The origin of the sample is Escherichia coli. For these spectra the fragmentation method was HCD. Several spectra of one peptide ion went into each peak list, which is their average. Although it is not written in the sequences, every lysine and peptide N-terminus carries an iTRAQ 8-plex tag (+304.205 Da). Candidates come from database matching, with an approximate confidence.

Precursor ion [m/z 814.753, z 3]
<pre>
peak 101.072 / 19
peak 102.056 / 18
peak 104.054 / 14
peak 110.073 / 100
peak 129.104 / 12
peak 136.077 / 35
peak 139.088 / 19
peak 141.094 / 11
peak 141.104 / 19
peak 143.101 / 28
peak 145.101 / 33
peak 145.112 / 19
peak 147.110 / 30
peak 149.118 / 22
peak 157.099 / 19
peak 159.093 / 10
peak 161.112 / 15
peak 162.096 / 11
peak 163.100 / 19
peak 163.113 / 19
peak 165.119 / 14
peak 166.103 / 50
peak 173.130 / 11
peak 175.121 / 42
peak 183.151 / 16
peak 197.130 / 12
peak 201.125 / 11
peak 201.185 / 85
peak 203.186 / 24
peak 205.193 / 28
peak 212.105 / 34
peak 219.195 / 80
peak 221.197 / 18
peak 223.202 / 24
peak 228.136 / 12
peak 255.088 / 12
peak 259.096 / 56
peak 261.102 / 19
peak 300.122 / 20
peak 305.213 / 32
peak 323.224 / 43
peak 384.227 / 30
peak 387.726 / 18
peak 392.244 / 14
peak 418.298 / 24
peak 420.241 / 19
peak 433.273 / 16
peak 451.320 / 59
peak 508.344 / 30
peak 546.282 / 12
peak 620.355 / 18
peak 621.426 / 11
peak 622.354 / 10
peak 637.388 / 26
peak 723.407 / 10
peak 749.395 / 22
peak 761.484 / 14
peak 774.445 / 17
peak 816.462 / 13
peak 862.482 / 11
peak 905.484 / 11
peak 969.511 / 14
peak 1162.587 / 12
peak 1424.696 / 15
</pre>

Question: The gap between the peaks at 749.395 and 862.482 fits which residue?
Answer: A difference of 113.087 is observed; it matches leucine or isoleucine (L/I), residue mass 113.084.

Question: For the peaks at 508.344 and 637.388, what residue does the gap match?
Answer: A gap of 129.044 fits glutamate (E), residue mass 129.043.

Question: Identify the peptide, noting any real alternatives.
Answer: SLDEINDAFDLMHEGK
Reliability: very high
Alternative assignments: nothing close

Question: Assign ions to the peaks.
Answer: imm(E) at 102.06; imm(M) at 104.05; imm(H) at 110.07; whole tag at 305.21; y4++ at 387.73; b1 at 392.24; y1 at 451.32; y2 at 508.34; b3 at 620.36; y3 at 637.39; b4 at 749.40; y4 at 774.45; b5 at 862.48; y5 at 905.48; b8 at 1162.59; b10 at 1424.70

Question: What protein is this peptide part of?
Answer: S-(hydroxymethyl)glutathione dehydrogenase (frmA, P25437), residues 346 to 361.